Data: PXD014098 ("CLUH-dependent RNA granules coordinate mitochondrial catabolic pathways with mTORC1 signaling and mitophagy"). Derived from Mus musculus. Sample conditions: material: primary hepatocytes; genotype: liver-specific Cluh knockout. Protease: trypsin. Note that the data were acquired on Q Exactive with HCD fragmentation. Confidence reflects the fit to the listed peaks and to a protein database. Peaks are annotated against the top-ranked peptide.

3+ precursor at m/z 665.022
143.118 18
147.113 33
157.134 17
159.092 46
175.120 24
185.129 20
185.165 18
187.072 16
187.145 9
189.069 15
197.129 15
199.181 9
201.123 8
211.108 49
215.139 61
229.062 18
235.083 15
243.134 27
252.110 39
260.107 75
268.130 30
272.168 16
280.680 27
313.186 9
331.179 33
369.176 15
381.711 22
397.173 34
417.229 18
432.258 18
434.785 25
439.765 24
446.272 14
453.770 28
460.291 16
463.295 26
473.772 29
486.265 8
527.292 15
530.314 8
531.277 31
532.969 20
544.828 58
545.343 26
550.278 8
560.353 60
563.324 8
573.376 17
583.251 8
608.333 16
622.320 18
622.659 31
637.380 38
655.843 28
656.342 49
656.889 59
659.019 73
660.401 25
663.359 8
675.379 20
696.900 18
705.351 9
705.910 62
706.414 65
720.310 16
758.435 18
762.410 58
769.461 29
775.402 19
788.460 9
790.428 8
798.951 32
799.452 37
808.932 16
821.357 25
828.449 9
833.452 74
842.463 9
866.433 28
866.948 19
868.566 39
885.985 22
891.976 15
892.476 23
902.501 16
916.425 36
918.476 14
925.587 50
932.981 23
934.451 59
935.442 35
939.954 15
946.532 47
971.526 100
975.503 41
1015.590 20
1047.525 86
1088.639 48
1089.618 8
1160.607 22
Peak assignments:
- y(1)+, 147.113
- imm(W), 159.092
- b(2)+, 211.108
- b(3)+, 268.130
- y(4)-NH3++, 272.168
- y(4)++, 280.680
- a(4)+, 369.176
- y(6)++, 381.711
- b(4)+, 397.173
- y(7)++, 417.229
- y(3)+, 432.258
- y(8)++, 473.772
- y(9)++, 530.314
- y(4)+, 560.353
- b(5)+, 583.251
- y(11)++, 637.380
- p-H2O+++, 659.019
- y(5)+, 675.379
- y(12)-H2O++, 696.900
- y(12)++, 705.910
- y(12)++ isotope, 706.414
- b(6)+, 720.310
- y(6)+, 762.410
- y(13)-NH3++, 790.428
- y(13)++, 798.951
- y(13)++ isotope, 799.452
- b(7)+, 821.357
- y(7)+, 833.452
- y(15)++, 891.976
- y(15)++ isotope, 892.476
- b(8)-H2O+, 916.425
- b(8)+, 934.451
- y(8)+, 946.532
- b(9)+, 1047.525
- b(10)+, 1160.607
Peptide candidates:
- IN[-17.0265]GEWHTIILASDKREK 75%